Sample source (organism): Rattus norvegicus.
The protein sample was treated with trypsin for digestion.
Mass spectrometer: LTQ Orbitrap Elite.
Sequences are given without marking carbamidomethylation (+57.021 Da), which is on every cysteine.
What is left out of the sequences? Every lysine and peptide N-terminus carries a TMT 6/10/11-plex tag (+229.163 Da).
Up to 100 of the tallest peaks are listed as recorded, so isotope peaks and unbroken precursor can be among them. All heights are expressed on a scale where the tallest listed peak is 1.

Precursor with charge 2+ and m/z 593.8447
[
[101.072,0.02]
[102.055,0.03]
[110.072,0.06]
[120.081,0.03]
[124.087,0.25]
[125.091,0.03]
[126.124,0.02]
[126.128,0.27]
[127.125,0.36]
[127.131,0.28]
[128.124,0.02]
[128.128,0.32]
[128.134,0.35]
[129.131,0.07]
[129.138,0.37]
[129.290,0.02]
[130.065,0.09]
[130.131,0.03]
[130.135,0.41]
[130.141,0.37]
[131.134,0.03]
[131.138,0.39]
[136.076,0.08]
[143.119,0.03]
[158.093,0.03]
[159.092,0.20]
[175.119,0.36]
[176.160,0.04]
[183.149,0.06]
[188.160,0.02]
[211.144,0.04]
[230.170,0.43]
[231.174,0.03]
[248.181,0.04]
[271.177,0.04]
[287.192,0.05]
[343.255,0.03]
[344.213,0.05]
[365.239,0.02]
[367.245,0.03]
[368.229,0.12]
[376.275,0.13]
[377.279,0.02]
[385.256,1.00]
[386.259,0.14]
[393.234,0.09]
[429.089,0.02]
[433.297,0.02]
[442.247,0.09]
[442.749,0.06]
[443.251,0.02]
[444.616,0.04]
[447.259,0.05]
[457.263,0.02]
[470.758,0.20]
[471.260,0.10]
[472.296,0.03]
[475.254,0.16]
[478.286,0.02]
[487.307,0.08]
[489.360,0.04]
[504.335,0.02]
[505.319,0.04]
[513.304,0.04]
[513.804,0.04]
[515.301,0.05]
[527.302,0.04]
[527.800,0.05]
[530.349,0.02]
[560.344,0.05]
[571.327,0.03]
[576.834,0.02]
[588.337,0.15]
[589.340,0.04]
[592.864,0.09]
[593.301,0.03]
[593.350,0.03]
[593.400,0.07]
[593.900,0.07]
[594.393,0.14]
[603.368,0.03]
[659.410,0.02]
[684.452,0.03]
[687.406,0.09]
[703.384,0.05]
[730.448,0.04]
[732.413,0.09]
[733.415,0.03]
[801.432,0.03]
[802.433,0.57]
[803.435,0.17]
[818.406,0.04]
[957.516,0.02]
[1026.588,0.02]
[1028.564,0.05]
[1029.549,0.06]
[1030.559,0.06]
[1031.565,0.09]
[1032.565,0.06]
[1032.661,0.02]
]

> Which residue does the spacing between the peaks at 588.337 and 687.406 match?
Delta = 99.069; match: valine (V) (residue mass 99.068).

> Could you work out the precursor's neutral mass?
1185.675 Da, obtained as 2 × (m/z − 1.00728).

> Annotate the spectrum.
175.119 = y1 +R | 385.256 = y3 +PL | 287.192 = b1 +G | 344.213 = b2 +G | 475.254 = b3 +M | 588.337 = b4 +I | 687.406 = b5 +V | 802.433 = b6 +D | 158.093 = y1-NH3 | 271.177 = y2-NH3 | 367.245 = y3-H2O | 368.229 = y3-NH3 | 447.259 = a3 | 560.344 = a4 | 659.410 = a5 | 183.149 = internal PL-CO | 211.144 = internal PL | 230.170 = cleaved tag | 126.124 = reporter | 126.128 = reporter | 127.125 = reporter | 127.131 = reporter | 128.124 = reporter | 128.128 = reporter | 128.134 = reporter | 129.131 = reporter | 129.138 = reporter | 130.131 = reporter | 130.135 = reporter | 130.141 = reporter | 131.134 = reporter | 131.138 = reporter | 231.174 = cleaved tag iso1 | 386.259 = y3 iso1 | 589.340 = b4 iso1 | 803.435 = b6 iso1

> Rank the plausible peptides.
GGMIVDPLR (prob. 99%)

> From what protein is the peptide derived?
Proteasome inhibitor PI31 subunit (Psmf1, Q5XIU5), residues 206 to 214.

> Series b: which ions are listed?
b1, b2, b3, b4, b5 and b6.

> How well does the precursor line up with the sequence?
Error in ppm: +0.5 (calculated m/z 593.8444).